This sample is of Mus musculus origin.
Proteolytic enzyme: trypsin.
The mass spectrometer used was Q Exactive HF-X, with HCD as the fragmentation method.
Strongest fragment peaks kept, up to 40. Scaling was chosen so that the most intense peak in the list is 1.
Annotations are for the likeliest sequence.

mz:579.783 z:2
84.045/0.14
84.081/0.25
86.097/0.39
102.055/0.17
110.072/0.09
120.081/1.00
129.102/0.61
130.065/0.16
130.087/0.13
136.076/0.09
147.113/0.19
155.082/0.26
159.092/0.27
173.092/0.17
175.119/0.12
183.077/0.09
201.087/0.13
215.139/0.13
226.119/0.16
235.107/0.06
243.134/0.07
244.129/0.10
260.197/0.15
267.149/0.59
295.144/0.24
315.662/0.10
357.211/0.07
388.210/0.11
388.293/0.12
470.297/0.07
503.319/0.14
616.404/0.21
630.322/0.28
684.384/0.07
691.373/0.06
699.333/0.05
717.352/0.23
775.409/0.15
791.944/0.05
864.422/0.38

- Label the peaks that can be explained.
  [(175.119, "y1 +R"), (630.322, "y5"), (315.662, "y5^2"), (717.352, "y6 +S"), (864.422, "y7 +F"), (295.144, "b2 +FF"), (267.149, "a2"), (84.045, "imm(E-H2O)"), (102.055, "imm(E)"), (120.081, "imm(F)")]

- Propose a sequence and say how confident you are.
  FFFSPQTER (confident)